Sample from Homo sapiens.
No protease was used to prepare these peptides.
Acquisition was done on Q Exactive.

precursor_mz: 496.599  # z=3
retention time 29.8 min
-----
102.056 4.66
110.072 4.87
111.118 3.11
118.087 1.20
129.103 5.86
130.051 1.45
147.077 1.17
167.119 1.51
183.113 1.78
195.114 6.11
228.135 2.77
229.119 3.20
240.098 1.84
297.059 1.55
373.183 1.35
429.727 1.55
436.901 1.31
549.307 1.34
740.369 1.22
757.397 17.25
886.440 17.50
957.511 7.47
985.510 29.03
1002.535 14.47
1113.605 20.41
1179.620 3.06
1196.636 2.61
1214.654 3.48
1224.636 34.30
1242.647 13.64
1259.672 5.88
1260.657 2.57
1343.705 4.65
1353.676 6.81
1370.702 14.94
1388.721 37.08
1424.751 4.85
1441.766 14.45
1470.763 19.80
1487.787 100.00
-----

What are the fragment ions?
* 118.087 = y_1
* 373.183 = b_3
* 757.397 = b_6
* 886.440 = b_7
* 985.510 = b_8
* 1113.605 = b_9
* 1242.647 = b_10
* 1370.702 = b_11
* 228.135 = y_2-18
* 229.119 = y_2-17
* 549.307 = y_9-18^2
* 740.369 = b_6-17
* 1224.636 = b_10-18
* 1353.676 = b_11-17
* 957.511 = a_8
* 1214.654 = a_10
* 1487.787 = parent
* 102.056 = Imm-E

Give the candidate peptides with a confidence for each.
TRDRLDEVKEQV
Confidence: 99%